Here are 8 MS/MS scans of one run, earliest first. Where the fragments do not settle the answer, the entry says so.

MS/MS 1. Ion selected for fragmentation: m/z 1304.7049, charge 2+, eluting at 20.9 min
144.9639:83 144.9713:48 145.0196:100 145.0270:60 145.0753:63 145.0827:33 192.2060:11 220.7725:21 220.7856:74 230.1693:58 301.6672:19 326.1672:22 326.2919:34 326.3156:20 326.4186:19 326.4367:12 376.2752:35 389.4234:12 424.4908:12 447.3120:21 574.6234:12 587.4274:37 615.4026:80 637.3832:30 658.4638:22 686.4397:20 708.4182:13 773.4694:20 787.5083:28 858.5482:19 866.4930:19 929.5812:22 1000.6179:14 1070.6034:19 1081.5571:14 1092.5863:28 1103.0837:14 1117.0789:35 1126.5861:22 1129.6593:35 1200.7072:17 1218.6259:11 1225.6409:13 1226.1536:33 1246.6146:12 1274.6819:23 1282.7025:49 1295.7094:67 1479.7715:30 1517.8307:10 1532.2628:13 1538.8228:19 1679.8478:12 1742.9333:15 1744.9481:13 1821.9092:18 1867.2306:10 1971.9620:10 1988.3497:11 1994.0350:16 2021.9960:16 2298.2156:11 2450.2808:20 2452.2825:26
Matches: unidentified

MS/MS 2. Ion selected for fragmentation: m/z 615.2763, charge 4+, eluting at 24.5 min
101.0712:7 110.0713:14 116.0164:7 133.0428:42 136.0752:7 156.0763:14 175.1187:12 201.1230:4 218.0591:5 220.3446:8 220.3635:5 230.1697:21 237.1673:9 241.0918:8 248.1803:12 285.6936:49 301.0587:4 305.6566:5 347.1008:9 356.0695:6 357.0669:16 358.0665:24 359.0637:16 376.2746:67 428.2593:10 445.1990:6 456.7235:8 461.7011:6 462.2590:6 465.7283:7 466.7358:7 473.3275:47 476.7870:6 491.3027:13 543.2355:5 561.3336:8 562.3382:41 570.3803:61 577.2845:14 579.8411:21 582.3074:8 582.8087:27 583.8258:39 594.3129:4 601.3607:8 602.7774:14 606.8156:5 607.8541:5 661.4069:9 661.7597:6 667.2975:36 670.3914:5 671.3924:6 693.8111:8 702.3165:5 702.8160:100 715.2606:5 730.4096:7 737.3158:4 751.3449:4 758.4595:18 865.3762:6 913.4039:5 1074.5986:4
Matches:
- (+229.16)-TM(+15.99)DC(+57.02)QGC(+57.02)GNC(+57.02)ADIC(+57.02)PPK(+229.16) (confidence 45%)
Peaks accounted for: immonium Q 101.0712 | immonium C(cam) 133.0428 | intact tag 230.1697 | y(2) 2+ 237.1673 | y(3) 2+ 285.6936 | int C(+57.02)AD 347.1008 | y(1) 376.2746 | y(2) 473.3275 | y(3) 570.3803 | y(4) 730.4096

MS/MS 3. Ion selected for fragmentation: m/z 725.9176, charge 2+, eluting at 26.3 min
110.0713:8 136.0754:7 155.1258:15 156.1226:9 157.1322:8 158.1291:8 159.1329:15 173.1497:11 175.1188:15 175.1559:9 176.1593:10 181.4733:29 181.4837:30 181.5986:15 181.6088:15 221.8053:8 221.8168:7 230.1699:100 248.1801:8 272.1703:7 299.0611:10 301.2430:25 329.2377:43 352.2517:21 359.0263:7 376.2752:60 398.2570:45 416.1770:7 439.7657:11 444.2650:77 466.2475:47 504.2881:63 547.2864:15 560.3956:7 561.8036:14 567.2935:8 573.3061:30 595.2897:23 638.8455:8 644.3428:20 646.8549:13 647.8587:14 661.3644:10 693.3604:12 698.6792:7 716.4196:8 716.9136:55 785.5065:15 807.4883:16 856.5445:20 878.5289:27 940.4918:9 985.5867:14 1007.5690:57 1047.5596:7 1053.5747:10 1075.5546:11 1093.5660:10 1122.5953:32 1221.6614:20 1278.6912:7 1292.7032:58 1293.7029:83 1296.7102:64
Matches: no confident match

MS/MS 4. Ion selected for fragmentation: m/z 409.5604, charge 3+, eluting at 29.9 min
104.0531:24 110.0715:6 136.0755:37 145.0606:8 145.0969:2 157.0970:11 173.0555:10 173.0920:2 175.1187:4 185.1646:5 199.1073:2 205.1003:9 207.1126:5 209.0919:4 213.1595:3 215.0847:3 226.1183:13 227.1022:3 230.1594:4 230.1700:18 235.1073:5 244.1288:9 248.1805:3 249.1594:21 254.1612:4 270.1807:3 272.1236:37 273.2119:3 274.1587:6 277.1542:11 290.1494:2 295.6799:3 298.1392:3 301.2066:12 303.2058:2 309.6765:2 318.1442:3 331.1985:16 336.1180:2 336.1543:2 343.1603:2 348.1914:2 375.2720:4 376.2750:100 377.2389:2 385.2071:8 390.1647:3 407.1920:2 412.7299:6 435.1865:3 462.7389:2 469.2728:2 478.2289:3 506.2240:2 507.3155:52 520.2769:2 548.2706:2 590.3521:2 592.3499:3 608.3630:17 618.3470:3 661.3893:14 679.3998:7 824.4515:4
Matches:
- DGVIYATMK(+229.16) (confidence 99%)
Peaks accounted for: immonium M 104.0531 | immonium Y 136.0755 | a(2) 145.0606 | int AT-CO 145.0969 | int GV 157.0970 | b(2) 173.0555 | int AT 173.0920 | int VI-CO 185.1646 | int YA-CO 207.1126 | int VI 213.1595 | intact tag 230.1700 | int YA 235.1073 | a(3) 244.1288 | int IY-CO 249.1594 | y(2) 2+ 254.1612 | int GVI 270.1807 | b(3) 272.1236 | int IY 277.1542 | y(3)-H2O 2+ 295.6799 | int YAT-H2O 318.1442 | y(4)-H2O 2+ 331.1985 | int YAT 336.1543 | int IYA 348.1914 | y(1) 376.2750 | b(4) 385.2071 | y(5)-H2O 2+ 412.7299 | y(6)-H2O 2+ 469.2728 | y(2) 507.3155 | a(5) 520.2769 | b(5) 548.2706 | y(3)-H2O 590.3521 | y(3) 608.3630 | y(4)-H2O 661.3893 | y(4) 679.3998 | y(5)-H2O 824.4515

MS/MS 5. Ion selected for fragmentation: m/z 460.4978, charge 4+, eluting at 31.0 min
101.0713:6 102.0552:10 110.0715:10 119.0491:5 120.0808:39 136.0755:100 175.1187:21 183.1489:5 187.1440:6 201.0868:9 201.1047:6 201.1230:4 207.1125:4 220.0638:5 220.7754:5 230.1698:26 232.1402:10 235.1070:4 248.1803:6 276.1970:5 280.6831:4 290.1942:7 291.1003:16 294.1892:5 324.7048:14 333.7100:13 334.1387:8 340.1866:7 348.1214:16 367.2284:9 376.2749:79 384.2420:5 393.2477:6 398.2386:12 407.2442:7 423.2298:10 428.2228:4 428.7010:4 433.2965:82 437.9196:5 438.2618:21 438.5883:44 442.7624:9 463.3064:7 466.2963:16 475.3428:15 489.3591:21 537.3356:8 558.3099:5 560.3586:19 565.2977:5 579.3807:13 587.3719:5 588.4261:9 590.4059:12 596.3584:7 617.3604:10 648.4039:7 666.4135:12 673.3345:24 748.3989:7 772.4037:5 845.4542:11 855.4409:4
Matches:
- (+229.16)-HVISFAEDDYGK(+229.16) (confidence 99%)
Peaks accounted for: immonium E 102.0552 | immonium H 110.0715 | immonium F 120.0808 | immonium Y 136.0755 | int AE 201.0868 | int IS 201.1230 | int SF-CO 207.1125 | intact tag 230.1698 | int SF 235.1070 | b(3) 2+ 290.1942 | b(4)-H2O 2+ 324.7048 | b(4) 2+ 333.7100 | b(1) 367.2284 | y(1) 376.2749 | b(5)-H2O 2+ 398.2386 | b(5) 2+ 407.2442 | y(2) 433.2965 | b(6) 2+ 442.7624 | b(2) 466.2963 | b(3) 579.3807 | y(3) 596.3584 | b(4)-H2O 648.4039 | b(4) 666.4135

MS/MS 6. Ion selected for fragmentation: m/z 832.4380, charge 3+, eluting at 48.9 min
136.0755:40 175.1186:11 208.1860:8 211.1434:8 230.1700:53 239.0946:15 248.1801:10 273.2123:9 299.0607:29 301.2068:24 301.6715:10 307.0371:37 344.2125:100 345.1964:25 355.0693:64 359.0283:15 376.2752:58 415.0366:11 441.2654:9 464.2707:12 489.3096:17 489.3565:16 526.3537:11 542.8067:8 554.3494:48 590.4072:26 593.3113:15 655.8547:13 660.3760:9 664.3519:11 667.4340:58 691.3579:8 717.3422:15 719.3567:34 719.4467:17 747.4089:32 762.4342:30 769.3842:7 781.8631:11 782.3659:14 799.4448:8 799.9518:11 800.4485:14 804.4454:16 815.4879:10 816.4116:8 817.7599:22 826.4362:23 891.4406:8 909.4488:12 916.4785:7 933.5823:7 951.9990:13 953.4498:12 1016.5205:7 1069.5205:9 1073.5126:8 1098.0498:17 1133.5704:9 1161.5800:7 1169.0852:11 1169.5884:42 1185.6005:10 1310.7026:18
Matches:
- (+229.16)-AYEATGSYLPEETLETLK(+229.16) and a sodium ion in place of a proton (+21.982 Da), position not fixed by the fragments (confidence 90%)
Peaks accounted for: immonium Y 136.0755 | intact tag 230.1700 | a(1) 273.2123 | b(1) 301.2068 | y(1) 376.2752 | b(2) 464.2707 | y(2) 489.3565 | y(3) 590.4072 | b(3) 593.3113 | y(9) 2+ 655.8547 | b(4) 664.3519 | y(4) 719.4467 | precursor-H2O 3+ 826.4362 | b(7)-H2O 891.4406 | b(7) 909.4488 | y(14) 2+ 916.4785 | y(6) 933.5823 | y(15) 2+ 951.9990 | y(16) 2+ 1016.5205 | y(17) 2+ 1098.0498 | b(9) 1185.6005 | y(9) 1310.7026

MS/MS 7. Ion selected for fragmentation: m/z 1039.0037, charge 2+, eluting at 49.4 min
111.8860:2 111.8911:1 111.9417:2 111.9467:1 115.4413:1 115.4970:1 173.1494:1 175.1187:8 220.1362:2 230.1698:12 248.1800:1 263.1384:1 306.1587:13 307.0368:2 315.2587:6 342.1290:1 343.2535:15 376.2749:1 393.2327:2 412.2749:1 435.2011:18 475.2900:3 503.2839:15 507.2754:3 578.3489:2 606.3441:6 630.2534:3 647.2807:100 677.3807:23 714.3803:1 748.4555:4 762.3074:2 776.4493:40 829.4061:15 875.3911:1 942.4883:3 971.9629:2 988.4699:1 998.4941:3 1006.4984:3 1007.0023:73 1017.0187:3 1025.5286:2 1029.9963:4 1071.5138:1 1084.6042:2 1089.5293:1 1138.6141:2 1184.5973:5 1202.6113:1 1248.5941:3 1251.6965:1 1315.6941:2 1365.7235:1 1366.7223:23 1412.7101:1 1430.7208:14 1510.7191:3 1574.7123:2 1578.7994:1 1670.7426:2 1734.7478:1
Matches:
- (+229.16)-IC(+57.02)PNDLM(+15.99)ILDPDEMR (confidence 99%)
Peaks accounted for: y(1) 175.1187 | intact tag 230.1698 | y(2) 306.1587 | a(1) 315.2587 | int PDE 342.1290 | b(1) 343.2535 | y(3) 435.2011 | a(2) 475.2900 | b(2) 503.2839 | y(5)-NH3 630.2534 | y(5) 647.2807 | b(4) 714.3803 | y(6) 762.3074 | b(5) 829.4061 | y(7) 875.3911 | b(6) 942.4883 | y(8) 988.4699 | precursor-CH4SO 2+ 1007.0023 | b(7)-CH4SO 1025.5286 | precursor-H2O 2+ 1029.9963 | b(7)-H2O 1071.5138 | b(7) 1089.5293 | b(8)-CH4SO 1138.6141 | b(8)-H2O 1184.5973 | b(8) 1202.6113 | y(10) 1248.5941 | b(9)-CH4SO 1251.6965 | b(9) 1315.6941 | b(10)-CH4SO 1366.7223 | b(10)-H2O 1412.7101 | b(10) 1430.7208 | y(13)-CH4SO 1510.7191 | y(13) 1574.7123 | b(12)-CH4SO 1578.7994 | y(14)-CH4SO 1670.7426 | y(14) 1734.7478

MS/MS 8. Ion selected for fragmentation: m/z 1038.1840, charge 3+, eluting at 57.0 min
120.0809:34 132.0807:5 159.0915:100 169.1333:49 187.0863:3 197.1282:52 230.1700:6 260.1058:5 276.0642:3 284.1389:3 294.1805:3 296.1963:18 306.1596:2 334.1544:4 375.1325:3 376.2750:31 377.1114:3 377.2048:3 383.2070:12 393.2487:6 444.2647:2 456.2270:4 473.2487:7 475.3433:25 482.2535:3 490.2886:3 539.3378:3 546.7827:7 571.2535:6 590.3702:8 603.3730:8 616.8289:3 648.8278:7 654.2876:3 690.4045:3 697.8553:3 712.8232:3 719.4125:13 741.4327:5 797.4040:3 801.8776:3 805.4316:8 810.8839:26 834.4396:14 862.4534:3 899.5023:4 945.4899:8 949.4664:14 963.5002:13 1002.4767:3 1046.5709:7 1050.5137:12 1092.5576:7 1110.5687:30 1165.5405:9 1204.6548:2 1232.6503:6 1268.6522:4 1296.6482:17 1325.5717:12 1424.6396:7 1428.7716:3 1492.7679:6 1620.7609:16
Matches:
- (+229.16)-M(+15.99)LLSDGTFWPVPVVC(+57.02)DTN(+0.98)DEDVK(+229.16) (confidence 99%)
Peaks accounted for: immonium F 120.0809 | immonium W 159.0915 | int PV-CO 169.1333 | int PV 197.1282 | intact tag 230.1700 | int VC(+57.02) 260.1058 | int C(+57.02)D 276.0642 | int WP 284.1389 | int PVP 294.1805 | int VPV 296.1963 | int FW-CO 306.1596 | int FW 334.1544 | int VC(+57.02)D 375.1325 | y(1) 376.2750 | int C(+57.02)DT 377.1114 | b(1) 377.2048 | int WPV 383.2070 | int PVPV 393.2487 | int PVVC(+57.02) 456.2270 | y(2) 475.3433 | b(2) 490.2886 | int PVVC(+57.02)D 571.2535 | y(3) 590.3702 | b(3) 603.3730 | y(9)-H2O 2+ 654.2876 | b(4) 690.4045 | y(10) 2+ 712.8232 | y(4) 719.4125 | b(5)-CH4SO 741.4327 | y(12)-H2O 2+ 801.8776 | b(5) 805.4316 | y(12) 2+ 810.8839 | y(5) 834.4396 | b(6) 862.4534 | b(7)-CH4SO 899.5023 | b(7)-H2O 945.4899 | y(6) 949.4664 | b(7) 963.5002 | b(8)-CH4SO 1046.5709 | y(7) 1050.5137 | b(8)-H2O 1092.5576 | b(8) 1110.5687 | y(8) 1165.5405 | b(9)-CH4SO 1232.6503 | a(9) 1268.6522 | b(9) 1296.6482 | y(9) 1325.5717 | y(10) 1424.6396 | b(11)-CH4SO 1428.7716 | b(11) 1492.7679 | y(12) 1620.7609

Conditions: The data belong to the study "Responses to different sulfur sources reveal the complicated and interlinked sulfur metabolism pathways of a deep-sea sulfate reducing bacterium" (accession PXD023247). organism=Oceanidesulfovibrio marinus. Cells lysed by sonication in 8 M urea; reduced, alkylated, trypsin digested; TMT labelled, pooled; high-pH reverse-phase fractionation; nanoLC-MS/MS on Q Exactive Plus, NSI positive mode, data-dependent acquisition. Experimental condition: run type: fraction series; strain: CS1; material: cells. The enzyme used for digestion was trypsin. The measurements used Q Exactive Plus as the mass spectrometer and HCD for fragmentation.